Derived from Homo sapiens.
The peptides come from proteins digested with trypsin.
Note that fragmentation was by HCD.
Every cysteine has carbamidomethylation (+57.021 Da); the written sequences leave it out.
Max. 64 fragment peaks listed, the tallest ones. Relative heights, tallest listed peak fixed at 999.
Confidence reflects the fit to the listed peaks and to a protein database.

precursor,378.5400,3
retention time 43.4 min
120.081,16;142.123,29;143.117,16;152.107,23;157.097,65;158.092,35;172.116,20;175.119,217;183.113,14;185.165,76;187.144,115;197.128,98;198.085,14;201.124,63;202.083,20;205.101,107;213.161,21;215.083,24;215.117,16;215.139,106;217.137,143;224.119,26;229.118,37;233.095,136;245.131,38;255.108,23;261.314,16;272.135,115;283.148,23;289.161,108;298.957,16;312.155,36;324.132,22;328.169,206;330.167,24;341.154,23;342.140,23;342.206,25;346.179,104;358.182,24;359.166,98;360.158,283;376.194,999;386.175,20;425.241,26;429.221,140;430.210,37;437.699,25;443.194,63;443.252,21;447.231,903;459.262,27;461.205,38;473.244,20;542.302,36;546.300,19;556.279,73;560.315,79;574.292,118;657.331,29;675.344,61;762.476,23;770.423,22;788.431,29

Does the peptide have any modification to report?
No modifications to list.

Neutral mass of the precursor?
M = (m/z − 1.00728) × 3 = 1132.598 Da.

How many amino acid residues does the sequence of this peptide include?
Residue count: 10.

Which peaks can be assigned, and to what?
mz,ion
158.09,y1-17
175.12,y1
187.14,a2
197.13,b2-18
201.12,int LD-28
202.08,int SN
205.10,int TM-28
215.08,int TM-18
215.12,y4-18(2+)
215.14,b2
217.14,int ML-28
224.12,y4(2+)
229.12,int LD
233.10,int TM
245.13,int ML
272.14,y2-17
289.16,y2
328.17,b3-18
346.18,b3
358.18,y3-18
359.17,y3-17
360.16,int MLD
376.19,y3
429.22,y4-18
447.23,y4
459.26,b4
461.21,int TMLD
473.24,int MLDI
542.30,y5-18
546.30,a5
556.28,b5-18
560.32,y5
574.29,b5
657.33,y6-18
675.34,y6
788.43,y7

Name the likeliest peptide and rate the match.
LTMLDIASNR [90%]